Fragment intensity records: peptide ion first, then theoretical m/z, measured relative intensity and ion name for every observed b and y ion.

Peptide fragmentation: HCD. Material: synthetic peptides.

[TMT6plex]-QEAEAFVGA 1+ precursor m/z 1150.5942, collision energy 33
{358.229, 27} "b1"
{487.271, 44} "b2"
{558.308, 32} "b3"
{687.351, 86} "b4"
{758.388, 100} "b5"
{905.457, 96} "b6"
{1004.525, 40} "b7"
{1061.547, 11} "b8"

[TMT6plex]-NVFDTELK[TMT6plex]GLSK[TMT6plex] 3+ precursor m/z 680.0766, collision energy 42
{344.213, 100} "b1"
{376.276, 31} "y1"
{443.282, 55} "b2"
{463.308, 42} "y2"
{495.839, 14} "y5++"
{552.381, 25} "y6++"
{576.392, 15} "y3"
{590.350, 23} "b3"
{616.903, 5} "y7++"
{633.413, 70} "y4"
{667.426, 45} "y8++"
{703.408, 13} "b8++"
{705.377, 69} "b4"
{724.940, 6} "y9++"
{731.919, 10} "b9++"
{788.461, 5} "b10++"
{798.474, 17} "y10++"
{806.425, 12} "b5"
{831.977, 4} "b11++"
{848.008, 7} "y11++"
{935.467, 27} "b6"
{990.671, 8} "y5"
{1048.551, 11} "b7"
{1103.755, 3} "y6"
{1333.846, 2} "y8"
{1448.872, 2} "y9"

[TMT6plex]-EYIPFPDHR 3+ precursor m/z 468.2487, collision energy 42
{175.119, 30} "y1"
{262.632, 5} "y4++"
{312.178, 100} "y2"
{359.213, 60} "b1"
{427.205, 3} "y3"
{522.276, 60} "b2"
{524.258, 13} "y4"
{635.360, 24} "b3"
{671.326, 2} "y5"
{768.379, 2} "y6"

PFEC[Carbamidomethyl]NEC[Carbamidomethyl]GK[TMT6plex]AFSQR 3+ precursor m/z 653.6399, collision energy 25
{175.119, 13} "y1"
{245.128, 25} "b2"
{303.178, 2} "y2"
{374.171, 13} "b3"
{390.210, 5} "y3"
{511.801, 11} "y7++"
{534.202, 3} "b4"
{537.278, 4} "y4"
{591.816, 25} "y8++"
{608.315, 7} "y5"
{656.337, 10} "y9++"
{676.302, 4} "b9++"
{711.821, 4} "b10++"
{713.359, 18} "y10++"
{777.287, 3} "b6"
{785.355, 7} "b11++"
{793.374, 49} "y11++"
{857.896, 100} "y12++"
{931.430, 49} "y13++"

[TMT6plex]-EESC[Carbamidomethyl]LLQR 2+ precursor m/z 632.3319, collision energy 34
{175.119, 100} "y1"
{303.178, 11} "y2"
{359.213, 34} "b1"
{416.262, 8} "y3"
{488.255, 31} "b2"
{529.346, 7} "y4"
{575.287, 14} "b3"
{689.376, 6} "y5"
{735.318, 52} "b4"
{776.408, 29} "y6"
{848.402, 66} "b5"
{905.451, 24} "y7"
{961.486, 43} "b6"
{1089.545, 21} "b7"